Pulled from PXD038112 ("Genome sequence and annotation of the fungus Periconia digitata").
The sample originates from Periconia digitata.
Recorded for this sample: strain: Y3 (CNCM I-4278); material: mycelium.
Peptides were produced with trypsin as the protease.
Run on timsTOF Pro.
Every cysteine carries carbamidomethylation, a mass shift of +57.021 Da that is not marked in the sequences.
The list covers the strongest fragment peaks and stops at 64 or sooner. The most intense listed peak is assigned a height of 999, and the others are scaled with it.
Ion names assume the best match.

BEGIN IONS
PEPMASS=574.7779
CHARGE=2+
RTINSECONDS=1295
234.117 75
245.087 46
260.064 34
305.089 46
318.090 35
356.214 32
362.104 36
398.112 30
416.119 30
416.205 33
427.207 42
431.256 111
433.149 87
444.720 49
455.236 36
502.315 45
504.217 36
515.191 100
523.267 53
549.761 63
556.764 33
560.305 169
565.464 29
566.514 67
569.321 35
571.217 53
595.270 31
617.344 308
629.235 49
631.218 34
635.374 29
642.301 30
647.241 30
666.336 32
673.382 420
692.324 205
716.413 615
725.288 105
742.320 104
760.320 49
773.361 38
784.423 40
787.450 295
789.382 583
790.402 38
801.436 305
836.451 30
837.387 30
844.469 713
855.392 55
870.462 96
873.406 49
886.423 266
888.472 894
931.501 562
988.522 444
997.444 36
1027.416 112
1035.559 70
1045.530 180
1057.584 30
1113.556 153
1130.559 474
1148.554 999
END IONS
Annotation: y4 at 502.315, y5 at 617.344, y6 at 716.413, y7 at 787.450, y8 at 844.469, y9 at 931.501, y10 at 988.522, b3 at 305.089, b5 at 433.149, b7 at 647.241, b8 at 760.320, b9 at 873.406, b7-H2O at 629.235, b9-H2O at 855.392, p at 1148.554, int LLE at 356.214
Sequence: CGSGAVDLLEK (very strong, 99%)
Modifications: only the fixed ones | Molecular formula: C47H81N13O18S | Calculated monoisotopic mass: 1147.5543 Da | Precursor error: -11.4 ppm | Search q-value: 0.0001 | Measured neutral mass: 1147.541 Da | Stretches of unproven order: E10-K11